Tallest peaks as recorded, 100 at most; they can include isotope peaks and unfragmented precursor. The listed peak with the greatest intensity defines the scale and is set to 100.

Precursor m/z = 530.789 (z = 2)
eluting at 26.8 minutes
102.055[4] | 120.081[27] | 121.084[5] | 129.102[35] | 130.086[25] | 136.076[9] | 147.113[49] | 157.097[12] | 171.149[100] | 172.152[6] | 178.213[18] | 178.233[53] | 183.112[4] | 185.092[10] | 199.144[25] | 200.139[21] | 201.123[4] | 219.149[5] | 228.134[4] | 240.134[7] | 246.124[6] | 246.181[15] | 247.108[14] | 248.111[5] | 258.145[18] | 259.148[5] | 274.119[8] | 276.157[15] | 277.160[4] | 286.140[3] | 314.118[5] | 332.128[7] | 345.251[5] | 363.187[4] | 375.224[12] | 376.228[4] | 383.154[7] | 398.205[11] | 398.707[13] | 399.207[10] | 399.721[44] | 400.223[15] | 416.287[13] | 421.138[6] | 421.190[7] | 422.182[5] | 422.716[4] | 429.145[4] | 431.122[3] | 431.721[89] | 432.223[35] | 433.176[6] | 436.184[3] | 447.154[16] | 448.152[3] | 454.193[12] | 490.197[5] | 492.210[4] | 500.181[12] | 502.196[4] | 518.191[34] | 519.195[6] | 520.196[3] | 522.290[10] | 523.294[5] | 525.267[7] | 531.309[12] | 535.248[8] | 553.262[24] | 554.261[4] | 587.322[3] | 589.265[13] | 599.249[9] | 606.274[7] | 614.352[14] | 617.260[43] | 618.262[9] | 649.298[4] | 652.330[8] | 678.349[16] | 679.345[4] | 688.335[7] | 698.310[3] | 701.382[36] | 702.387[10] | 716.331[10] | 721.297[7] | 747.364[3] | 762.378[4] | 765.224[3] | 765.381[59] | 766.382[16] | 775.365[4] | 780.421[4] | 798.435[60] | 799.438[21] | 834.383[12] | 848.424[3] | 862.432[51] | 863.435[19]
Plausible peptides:
1. VVPSM[+15.9949]DAVVK - very high
Chemical formula: C46H81N11O15S; Cleavages seen: 7 of 9; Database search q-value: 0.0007; Precursor neutral mass: 1059.563 Da
Identified fragments: y1 at 147.113 | y2 at 246.181 | y3 at 345.251 | y4 at 416.287 | y6 at 678.349 | y7 at 765.381 | y8 at 862.432 | y8^2 at 431.721 | b2 at 199.144 | b7 at 716.331 | y1-H2O at 129.102 | y1-NH3 at 130.086 | y6-CH4SO at 614.352 | y7-CH4SO at 701.382 | y7-H2O at 747.364 | y8-CH4SO at 798.435 | y8-CH4SO^2 at 399.721 | y8-H2O^2 at 422.716 | b7-CH4SO at 652.330 | a2 at 171.149 | a7 at 688.335 | internal-DAV at 286.140 | internal-PSM[+15.9949]-H2O at 314.118 | internal-PSM[+15.9949] at 332.128 | internal-SM[+15.9949]DA at 421.138 | internal-M[+15.9949]DAV at 433.176 | internal-PSM[+15.9949]D at 447.154 | internal-PSM[+15.9949]DA at 518.191 | internal-PSM[+15.9949]DAV at 617.260 | a2 M+1 at 172.152 | y8-CH4SO^2 M+1 at 400.223 | y8^2 M+1 at 432.223 | internal-PSM[+15.9949]DA M+1 at 519.195 | internal-PSM[+15.9949]DA M+2 at 520.196 | internal-PSM[+15.9949]DAV M+1 at 618.262 | y7-CH4SO M+1 at 702.387 | y7 M+1 at 766.382 | y8-CH4SO M+1 at 799.438 | y8 M+1 at 863.435

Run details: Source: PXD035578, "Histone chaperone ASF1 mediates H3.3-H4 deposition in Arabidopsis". Species of origin: Arabidopsis thaliana. The study asks whether the Arabidopsis histone chaperone ASF1 works with the HIRA (H3.3) or CAF-1 (H3.1) deposition pathway. Immunoprecipitation-mass spectrometry of tagged ASF1A and ASF1B from inflorescences identified interacting proteins, alongside genetic, chromatin and transcriptomic analyses of asf1 mutants. Recorded for this sample: strain: Col-0; method: IP-MS, 140 min gradient, Orbitrap. Proteolytic enzyme: trypsin. Peptides were fragmented with HCD.